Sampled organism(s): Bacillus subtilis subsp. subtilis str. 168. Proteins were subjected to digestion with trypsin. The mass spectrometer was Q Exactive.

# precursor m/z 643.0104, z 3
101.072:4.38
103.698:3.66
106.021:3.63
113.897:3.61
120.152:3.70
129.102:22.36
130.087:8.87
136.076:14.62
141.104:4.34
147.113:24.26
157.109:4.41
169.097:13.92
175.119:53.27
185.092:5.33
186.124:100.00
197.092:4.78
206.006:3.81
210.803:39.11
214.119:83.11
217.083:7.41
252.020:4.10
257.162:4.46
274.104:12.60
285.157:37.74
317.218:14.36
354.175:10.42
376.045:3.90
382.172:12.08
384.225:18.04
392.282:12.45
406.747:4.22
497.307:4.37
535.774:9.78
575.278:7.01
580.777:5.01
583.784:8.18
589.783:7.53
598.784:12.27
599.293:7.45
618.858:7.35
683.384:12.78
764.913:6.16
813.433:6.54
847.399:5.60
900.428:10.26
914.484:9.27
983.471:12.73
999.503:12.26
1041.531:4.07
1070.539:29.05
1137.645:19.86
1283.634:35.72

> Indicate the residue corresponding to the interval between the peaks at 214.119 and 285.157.
The spacing comes out at 71.038. That corresponds to alanine (A), residue mass 71.037.

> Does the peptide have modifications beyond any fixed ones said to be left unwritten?
Yes, the peptide bears deamidation on Q7.

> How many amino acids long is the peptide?
Its length is 17 residues.

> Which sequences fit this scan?
VGGANYQ(deam)VPVEVRPERR
Probability: 99%
Close rivals: nothing close

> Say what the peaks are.
129.102 -> a_2 | 136.076 -> immonium Y | 157.109 -> y_1-18 | 175.119 -> y_1 | 186.124 -> a_3 | 214.119 -> b_3 | 257.162 -> a_4 | 285.157 -> b_4 | 382.172 -> b_5-17 | 406.747 -> y_6^2 | 618.858 -> y_10^2 | 683.384 -> y_11^2 | 764.913 -> y_12^2 | 813.433 -> y_13-17^2 | 914.484 -> y_16^2 | 1137.645 -> y_9

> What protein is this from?
Small ribosomal subunit protein uS7 (rpsG, P21469), residues 80 to 96.

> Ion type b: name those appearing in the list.
b3 and b4.

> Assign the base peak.
The ion at m/z 186.124 is a_3, corresponding to the first 3 residues (VGG), charge 1+, minus CO.

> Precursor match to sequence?
The deviation from the calculated m/z of 643.0097 is +1.1 ppm.